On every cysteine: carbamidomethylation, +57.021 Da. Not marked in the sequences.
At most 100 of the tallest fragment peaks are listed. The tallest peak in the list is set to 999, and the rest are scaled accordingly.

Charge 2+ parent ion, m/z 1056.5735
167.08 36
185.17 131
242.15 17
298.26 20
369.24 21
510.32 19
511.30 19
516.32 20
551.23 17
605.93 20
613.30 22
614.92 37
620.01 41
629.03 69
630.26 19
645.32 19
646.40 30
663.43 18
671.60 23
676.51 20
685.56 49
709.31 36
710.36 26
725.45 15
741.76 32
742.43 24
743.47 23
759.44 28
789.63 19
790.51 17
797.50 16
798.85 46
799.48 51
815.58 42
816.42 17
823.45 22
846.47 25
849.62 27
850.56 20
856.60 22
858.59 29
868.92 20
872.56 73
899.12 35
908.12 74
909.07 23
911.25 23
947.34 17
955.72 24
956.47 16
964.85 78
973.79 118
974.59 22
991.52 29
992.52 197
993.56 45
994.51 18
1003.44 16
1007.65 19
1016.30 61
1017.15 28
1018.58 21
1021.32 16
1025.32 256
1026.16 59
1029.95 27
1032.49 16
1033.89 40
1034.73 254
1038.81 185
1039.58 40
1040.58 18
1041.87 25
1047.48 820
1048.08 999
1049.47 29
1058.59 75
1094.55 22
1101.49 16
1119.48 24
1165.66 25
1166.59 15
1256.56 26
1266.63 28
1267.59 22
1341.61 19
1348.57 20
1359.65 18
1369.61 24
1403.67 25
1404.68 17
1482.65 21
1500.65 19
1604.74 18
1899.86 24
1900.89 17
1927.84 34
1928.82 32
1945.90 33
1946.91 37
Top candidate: R(+10.01)PIMSNHTATHILNFALR(+10.01)
How sure: 99%
Modified residues: a heavy SILAC label on R1 and a heavy SILAC label on R18 | Molecular formula: C80[13C]12H150N22[15N]8O24S | Monoisotopic mass: 2111.1325 Da | Precursor mass error: -0.0 ppm | Bond coverage: 14 of 17 | Protein: Alanine--tRNA ligase, cytoplasmic (AARS1, P49588) | Measured neutral mass: 2111.132 Da | Stretches of unproven order: P2-S5
Peak assignments: y1-H2O (167.08) | y1 (185.17) | y2 (298.26) | y3 (369.24) | y4 (516.32) | y5-NH3 (613.30) | b6 (709.31) | y13(2+) (759.44) | b7 (846.47) | y7 (856.60) | y17(2+) (973.79) | b9 (1018.58) | precursor-H2O(2+) (1047.48) | y9 (1094.55) | b10 (1119.48) | y10 (1165.66) | y10 13C (1166.59) | b11 (1256.56) | y11 (1266.63) | y11 13C (1267.59) | b12 (1369.61) | y12 (1403.67) | y12 13C (1404.68) | b13 (1482.65) | y17 (1945.90) | y17 13C (1946.91)

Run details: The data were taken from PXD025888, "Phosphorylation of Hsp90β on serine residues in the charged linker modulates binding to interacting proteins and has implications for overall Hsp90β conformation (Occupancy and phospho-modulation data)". The sample under study is from Homo sapiens. Human Hsp90β phosphorylation at two linker serines was measured in cultured cell lines by targeted mass spectrometry, and compared across stresses, drugs and cellular compartments. Wild type and a non-phosphorylatable double alanine mutant were also compared for interacting proteins. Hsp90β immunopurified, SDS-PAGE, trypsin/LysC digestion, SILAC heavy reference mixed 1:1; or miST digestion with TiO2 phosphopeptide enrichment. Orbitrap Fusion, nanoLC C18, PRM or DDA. The peptides were measured on Orbitrap Fusion. The fragment scans are low resolution (about ±0.5 m/z).